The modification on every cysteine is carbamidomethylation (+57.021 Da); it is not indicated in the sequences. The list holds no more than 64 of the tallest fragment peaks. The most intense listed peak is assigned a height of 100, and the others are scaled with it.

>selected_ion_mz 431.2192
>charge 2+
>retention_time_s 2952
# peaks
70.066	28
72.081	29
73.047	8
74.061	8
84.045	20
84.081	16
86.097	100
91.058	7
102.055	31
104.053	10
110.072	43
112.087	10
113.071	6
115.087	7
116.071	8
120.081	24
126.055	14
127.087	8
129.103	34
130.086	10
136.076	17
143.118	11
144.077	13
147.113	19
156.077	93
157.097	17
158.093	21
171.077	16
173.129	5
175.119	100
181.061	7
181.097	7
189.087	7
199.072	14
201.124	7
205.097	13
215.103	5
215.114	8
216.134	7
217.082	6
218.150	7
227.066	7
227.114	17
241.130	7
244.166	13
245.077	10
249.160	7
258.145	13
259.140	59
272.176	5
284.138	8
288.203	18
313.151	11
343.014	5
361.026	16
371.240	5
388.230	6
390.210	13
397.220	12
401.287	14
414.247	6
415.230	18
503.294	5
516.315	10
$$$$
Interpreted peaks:
84.045: imm. E-H2O
86.097: imm. L/I
102.055: a1
112.087: imm. R-NH3
158.093: y1-NH3
175.119: y1
189.087: a2
199.072: b2-H2O
217.082: b2
288.203: y2
401.287: y3
516.315: y4
Possible sequences:
1. ESEDLLR (98%)
Mods: none; Molecular formula: C35H60N10O15; Calculated monoisotopic mass: 860.4240 Da; Explained intensity: 32%; Taxon: Staphylococcus aureus; Neutral mass: 860.424 Da; Order taken from the database: E1-S2

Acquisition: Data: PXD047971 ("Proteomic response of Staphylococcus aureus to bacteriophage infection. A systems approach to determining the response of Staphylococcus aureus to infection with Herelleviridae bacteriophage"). The specimen is from Staphylococcus aureus. The sample was digested using trypsin. Source instrument: Q Exactive HF.